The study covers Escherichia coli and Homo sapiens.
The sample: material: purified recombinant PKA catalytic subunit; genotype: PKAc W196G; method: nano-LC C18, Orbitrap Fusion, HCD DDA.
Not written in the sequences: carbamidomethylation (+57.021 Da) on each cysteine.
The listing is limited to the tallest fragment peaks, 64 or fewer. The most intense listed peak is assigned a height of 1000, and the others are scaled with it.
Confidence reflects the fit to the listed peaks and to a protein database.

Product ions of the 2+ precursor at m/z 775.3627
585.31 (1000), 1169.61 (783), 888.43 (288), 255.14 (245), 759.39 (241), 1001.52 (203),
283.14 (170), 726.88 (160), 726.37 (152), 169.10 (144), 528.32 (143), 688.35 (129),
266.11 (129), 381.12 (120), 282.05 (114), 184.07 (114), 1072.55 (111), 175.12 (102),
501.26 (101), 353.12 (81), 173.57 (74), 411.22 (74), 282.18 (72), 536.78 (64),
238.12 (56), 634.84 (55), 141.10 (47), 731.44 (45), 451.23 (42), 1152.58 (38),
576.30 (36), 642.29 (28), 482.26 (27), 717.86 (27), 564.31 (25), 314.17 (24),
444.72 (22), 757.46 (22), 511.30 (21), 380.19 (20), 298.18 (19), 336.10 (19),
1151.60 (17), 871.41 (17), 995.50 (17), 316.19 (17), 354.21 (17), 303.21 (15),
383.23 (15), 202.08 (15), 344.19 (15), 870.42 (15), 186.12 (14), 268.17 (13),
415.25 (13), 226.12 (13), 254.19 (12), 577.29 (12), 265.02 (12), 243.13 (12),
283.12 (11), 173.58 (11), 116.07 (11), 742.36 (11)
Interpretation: S(ph)NVPALEACPQKR (0.99)
Modified residues: phosphorylation on S1; Molecular formula: C61H105N20O23PS; Theoretical neutral mass: 1548.7120 Da; Intensity explained: 86%; Backbone bonds with an ion: 10 of 12; Residues whose order the peaks leave open: S1-N2, P10-Q11
Assigned peaks: 175.12 -> y1 | 303.21 -> y2 | 528.32 -> y4 | 688.35 -> y5 | 759.39 -> y6 | 888.43 -> y7 | 444.72 -> y7++ | 1001.52 -> y8 | 501.26 -> y8++ | 1072.55 -> y9 | 536.78 -> y9++ | 1169.61 -> y10 | 585.31 -> y10++ | 634.84 -> y11++ | 282.05 -> b2 | 381.12 -> b3 | 511.30 -> y4-NH3 | 742.36 -> y6-NH3 | 870.42 -> y7-H2O | 871.41 -> y7-NH3 | 1151.60 -> y10-H2O | 1152.58 -> y10-NH3 | 576.30 -> y10-H2O++ | 184.07 -> b2-H3PO4 | 265.02 -> b2-NH3 | 283.14 -> b3-H3PO4 | 451.23 -> b5-H3PO4 | 564.31 -> b6-H3PO4 | 353.12 -> a3 | 726.37 -> precursor-H3PO4++ | 141.10 -> int PA-CO | 169.10 -> int PA | 226.12 -> int PQ | 243.13 -> int LE | 268.17 -> int VPA | 282.18 -> int PAL | 314.17 -> int ALE | 354.21 -> int PQK | 411.22 -> int PALE | 482.26 -> int PALEA | 642.29 -> int PALEAC | 726.88 -> precursor-H3PO4++ 13C